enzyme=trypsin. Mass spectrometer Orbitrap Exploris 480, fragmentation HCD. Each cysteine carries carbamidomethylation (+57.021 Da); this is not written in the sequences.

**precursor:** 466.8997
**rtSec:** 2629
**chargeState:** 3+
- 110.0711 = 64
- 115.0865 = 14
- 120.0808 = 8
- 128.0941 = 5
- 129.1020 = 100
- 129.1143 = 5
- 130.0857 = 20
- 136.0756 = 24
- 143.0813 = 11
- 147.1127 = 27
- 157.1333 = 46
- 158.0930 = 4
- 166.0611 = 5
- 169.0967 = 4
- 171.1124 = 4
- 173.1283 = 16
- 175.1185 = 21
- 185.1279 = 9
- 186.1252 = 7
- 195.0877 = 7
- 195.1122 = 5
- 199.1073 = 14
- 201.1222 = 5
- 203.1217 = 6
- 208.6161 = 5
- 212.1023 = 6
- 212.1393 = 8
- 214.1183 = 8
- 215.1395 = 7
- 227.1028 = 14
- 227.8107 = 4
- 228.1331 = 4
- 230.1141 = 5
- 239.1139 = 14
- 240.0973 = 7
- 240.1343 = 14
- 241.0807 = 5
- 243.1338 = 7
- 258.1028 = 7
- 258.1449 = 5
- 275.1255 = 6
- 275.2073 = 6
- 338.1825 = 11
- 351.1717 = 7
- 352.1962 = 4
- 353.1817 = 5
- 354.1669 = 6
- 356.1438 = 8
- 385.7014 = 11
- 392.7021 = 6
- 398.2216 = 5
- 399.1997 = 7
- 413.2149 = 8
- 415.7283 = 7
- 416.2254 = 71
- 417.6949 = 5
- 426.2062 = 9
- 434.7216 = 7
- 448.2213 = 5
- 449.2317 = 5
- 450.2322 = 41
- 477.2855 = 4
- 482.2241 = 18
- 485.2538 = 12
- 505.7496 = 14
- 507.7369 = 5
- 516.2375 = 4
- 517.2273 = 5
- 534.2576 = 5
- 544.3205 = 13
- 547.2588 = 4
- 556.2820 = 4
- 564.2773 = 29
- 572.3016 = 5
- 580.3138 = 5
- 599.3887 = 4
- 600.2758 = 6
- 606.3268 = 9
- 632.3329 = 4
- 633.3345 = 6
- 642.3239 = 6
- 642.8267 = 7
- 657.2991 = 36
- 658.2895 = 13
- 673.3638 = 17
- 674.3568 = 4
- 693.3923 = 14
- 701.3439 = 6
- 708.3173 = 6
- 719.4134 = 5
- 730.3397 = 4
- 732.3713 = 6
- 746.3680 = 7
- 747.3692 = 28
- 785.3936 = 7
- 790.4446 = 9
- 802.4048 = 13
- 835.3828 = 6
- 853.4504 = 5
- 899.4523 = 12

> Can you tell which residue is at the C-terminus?
R = arginine.

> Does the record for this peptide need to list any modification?
None to report.

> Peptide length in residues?
Its length is 12 residues.

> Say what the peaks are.
129.1143	immonium R
158.0930	y1-NH3
175.1185	y1
208.6161	y4^2
230.1141	a2
240.0973	b2-H2O
241.0807	b2-NH3
353.1817	b3-H2O
354.1669	b3-NH3
356.1438	internal-EPE
392.7021	y7-H2O^2
399.1997	y4-NH3
416.2254	y4
450.2322	y8^2
482.2241	b4-H2O
505.7496	y9-H2O^2
544.3205	y5
673.3638	y6
708.3173	b6-H2O
802.4048	y7
899.4523	y8

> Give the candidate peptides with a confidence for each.
QELEPEEKPGSR
P(correct): 99%

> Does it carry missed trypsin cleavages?
No.

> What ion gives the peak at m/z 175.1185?
mz=175.1185; ion=y1; description=the last residue (R), charge 1+

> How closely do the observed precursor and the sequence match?
Error in ppm: -1.0 (calculated m/z 466.9002).